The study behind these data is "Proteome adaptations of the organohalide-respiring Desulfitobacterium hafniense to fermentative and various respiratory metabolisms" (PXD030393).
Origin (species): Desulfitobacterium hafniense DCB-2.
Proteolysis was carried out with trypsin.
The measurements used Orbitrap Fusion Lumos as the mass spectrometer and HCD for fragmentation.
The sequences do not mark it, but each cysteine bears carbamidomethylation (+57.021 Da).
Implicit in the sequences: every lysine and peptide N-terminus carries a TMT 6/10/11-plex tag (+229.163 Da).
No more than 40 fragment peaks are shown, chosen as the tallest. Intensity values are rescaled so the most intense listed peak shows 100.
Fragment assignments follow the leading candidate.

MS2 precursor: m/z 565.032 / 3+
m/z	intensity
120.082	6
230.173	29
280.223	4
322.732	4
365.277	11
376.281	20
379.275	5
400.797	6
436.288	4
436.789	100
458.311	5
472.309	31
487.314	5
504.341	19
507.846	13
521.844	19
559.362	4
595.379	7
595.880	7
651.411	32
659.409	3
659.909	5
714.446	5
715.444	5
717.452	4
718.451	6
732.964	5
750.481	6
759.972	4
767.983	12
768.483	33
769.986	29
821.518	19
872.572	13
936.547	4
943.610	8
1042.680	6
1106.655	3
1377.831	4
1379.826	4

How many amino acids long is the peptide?
Residues: 9.

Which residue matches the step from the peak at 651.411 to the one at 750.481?
The residue mass of valine (V) is 99.068, which matches the gap of 99.070.

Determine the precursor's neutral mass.
M = (m/z − 1.00728) × 3 = 1692.074 Da.

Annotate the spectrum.
376.281 (y(1) +K), 504.341 (y(2) +Q), 651.411 (y(3) +F), 750.481 (y(4) +V), 821.518 (y(5) +A), 936.547 (y(6) +D), 1106.655 (y(8) +GL), 322.732 (b(2)^2+ +KG), 379.275 (b(3)^2+ +L), 872.572 (b(4) +D), 436.789 (b(4)^2+), 943.610 (b(5) +A), 472.309 (b(5)^2+), 1042.680 (b(6) +V), 521.844 (b(6)^2+), 595.379 (b(7)^2+ +F), 659.409 (b(8)^2+ +Q), 487.314 (y(2)-NH3), 559.362 (parent-NH3^3+), 120.082 (imm(F)), 230.173 (intact tag), 595.880 (b(7)^2+ 13C), 659.909 (b(8)^2+ 13C)

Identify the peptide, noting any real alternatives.
KGLDAVFQK
ID confidence: very strong, 99%

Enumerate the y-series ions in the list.
y1, y2, y3, y4, y5, y6 and y8.

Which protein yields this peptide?
Protein-export membrane protein SecG (Dhaf_4714, B8FXV8), residues 45 to 53.

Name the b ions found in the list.
b2, b3, b4, b5, b6, b7 and b8.

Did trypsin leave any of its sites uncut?
The count is 1, after K1.